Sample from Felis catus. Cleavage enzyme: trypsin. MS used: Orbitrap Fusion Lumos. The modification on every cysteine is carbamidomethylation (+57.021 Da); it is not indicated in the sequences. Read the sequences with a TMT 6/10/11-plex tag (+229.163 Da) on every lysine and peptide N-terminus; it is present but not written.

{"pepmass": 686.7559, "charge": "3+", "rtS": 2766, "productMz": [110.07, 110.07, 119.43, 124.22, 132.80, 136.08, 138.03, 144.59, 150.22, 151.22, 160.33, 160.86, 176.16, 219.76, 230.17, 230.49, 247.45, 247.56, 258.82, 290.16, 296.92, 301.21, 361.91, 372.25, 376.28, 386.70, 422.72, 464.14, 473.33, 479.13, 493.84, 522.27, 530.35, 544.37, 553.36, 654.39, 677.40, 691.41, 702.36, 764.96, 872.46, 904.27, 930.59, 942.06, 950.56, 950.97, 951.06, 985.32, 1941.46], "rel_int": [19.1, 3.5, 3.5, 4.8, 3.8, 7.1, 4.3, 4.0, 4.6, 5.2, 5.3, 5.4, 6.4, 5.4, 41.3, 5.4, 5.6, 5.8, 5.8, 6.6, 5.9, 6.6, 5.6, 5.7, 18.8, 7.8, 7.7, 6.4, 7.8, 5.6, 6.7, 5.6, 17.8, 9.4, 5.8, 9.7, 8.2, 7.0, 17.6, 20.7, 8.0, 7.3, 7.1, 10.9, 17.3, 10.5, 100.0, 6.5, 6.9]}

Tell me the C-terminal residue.
Lysine, i.e. K.

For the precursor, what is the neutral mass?
By the relation M = (m/z − 1.00728) × 3, M is 2057.246 Da.

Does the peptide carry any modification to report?
No, there is none to report.

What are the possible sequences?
{"AAGSGELGVTVKGPK": 0.99}

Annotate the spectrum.
cleaved tag at 230.17, b1 at 301.21, b2 at 372.25, y1 at 376.28, y2 at 473.33, y5++ at 493.84, y3 at 530.35, y6++ at 544.37, b6 at 702.36, b12++ at 764.96, b8 at 872.46

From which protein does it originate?
Calponin-homology (CH) domain-containing protein (FLNB, A0ABI7YC43), residues 481 to 495.

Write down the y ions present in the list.
y1, y2, y3, y5 and y6.